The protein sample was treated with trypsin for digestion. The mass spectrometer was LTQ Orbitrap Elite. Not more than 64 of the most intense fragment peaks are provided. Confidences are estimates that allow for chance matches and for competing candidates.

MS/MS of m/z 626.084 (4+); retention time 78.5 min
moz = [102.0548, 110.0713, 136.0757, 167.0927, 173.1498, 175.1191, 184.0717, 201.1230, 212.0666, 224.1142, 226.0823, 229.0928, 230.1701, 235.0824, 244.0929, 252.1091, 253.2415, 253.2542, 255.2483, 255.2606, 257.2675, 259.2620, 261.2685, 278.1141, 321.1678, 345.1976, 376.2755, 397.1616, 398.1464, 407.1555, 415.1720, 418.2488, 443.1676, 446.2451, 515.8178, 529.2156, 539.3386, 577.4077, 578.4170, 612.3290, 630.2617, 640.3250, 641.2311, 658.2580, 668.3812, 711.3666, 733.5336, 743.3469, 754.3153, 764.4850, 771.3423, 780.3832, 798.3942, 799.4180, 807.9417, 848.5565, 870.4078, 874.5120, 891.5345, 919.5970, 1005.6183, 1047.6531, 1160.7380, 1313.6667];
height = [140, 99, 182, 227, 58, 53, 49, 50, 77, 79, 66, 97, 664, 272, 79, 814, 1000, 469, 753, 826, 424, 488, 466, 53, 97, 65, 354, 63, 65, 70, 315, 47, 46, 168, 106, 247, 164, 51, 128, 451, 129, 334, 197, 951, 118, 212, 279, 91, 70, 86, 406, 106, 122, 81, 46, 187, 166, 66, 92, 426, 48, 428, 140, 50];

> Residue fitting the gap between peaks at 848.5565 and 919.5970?
Measured gap 71.0405 versus residue mass 71.0371: a match to alanine (A).

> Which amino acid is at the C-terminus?
K, that is, lysine.

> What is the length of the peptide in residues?
It contains 17 residues.

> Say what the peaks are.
{"376.28": "y1+", "733.53": "y2+", "848.56": "y3+", "919.60": "y4+", "1047.65": "y5+", "1160.74": "y6+", "252.11": "b2+", "415.17": "b3+", "529.22": "b4+", "658.26": "b5+", "771.34": "b6+", "870.41": "b7+", "515.82": "y5-NH3++", "807.94": "y10-NH3++", "235.08": "b2-NH3+", "397.16": "b3-H2O+", "398.15": "b3-NH3+", "641.23": "b5-NH3+", "754.32": "b6-NH3+", "224.11": "a2+", "630.26": "a5+", "743.35": "a6+", "407.16": "int(YNE)", "102.05": "E immonium", "110.07": "H immonium", "136.08": "Y immonium", "230.17": "intact tag"}

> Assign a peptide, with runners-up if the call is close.
NHYNEIVENNNLQADK[+229.1629]K[+229.1629]
Estimated confidence: 99%

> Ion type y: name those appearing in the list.
y1, y2, y3, y4, y5 and y6.